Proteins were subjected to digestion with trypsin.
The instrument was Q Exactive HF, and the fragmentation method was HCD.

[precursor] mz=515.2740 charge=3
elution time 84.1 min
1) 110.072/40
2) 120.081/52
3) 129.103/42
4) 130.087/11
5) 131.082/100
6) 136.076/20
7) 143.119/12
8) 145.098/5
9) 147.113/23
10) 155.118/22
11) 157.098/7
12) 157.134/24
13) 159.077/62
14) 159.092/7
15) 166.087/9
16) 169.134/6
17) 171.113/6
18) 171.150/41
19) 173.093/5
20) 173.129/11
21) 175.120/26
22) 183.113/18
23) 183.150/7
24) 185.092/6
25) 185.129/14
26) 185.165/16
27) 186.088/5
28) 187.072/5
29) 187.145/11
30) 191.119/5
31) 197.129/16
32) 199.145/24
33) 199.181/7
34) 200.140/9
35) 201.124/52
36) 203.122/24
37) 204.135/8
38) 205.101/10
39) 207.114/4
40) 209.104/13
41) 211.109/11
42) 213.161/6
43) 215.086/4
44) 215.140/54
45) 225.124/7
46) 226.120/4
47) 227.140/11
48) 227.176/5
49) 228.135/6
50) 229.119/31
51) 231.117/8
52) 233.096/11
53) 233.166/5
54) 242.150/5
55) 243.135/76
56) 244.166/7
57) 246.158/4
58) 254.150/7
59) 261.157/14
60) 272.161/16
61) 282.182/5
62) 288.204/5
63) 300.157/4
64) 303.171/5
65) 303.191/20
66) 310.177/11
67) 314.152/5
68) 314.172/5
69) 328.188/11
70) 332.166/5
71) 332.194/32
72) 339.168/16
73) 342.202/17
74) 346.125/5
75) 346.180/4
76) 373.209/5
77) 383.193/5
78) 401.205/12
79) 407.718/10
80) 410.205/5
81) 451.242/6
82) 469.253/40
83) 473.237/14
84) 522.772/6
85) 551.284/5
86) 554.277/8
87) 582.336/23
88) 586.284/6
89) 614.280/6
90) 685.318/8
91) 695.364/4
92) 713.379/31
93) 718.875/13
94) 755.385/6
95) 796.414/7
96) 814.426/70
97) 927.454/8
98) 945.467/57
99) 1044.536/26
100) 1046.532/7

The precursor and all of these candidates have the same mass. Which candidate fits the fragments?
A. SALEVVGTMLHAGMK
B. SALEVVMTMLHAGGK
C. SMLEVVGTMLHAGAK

Answer B: SALEVVMTMLHAGGK. Matched ions (b and y): 8 for A, 17 for B and 2 for C.

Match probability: 0.99
Marked peaks: y1 (147.113), y2 (204.135), y3 (261.157), y3^2 (131.082), y4 (332.194), y5 (469.253), y6 (582.336), y7 (713.379), y8 (814.426), y8^2 (407.718), y9 (945.467), y9^2 (473.237), y10 (1044.536), y10^2 (522.772), b2 (159.077), b3 (272.161), b4 (401.205), y1-H2O (129.103), y1-NH3 (130.087), y8-H2O (796.414), y9-H2O (927.454), b3-H2O (254.150), b4-H2O (383.193), a3 (244.166), a4 (373.209), int. AGG (186.088), int. EVV-H2O (310.177), int. VMT-H2O (314.152), int. ALE (314.172), int. EVV (328.188), int. VMT (332.166), int. LEV (342.202), int. TML (346.180), imm H (110.072)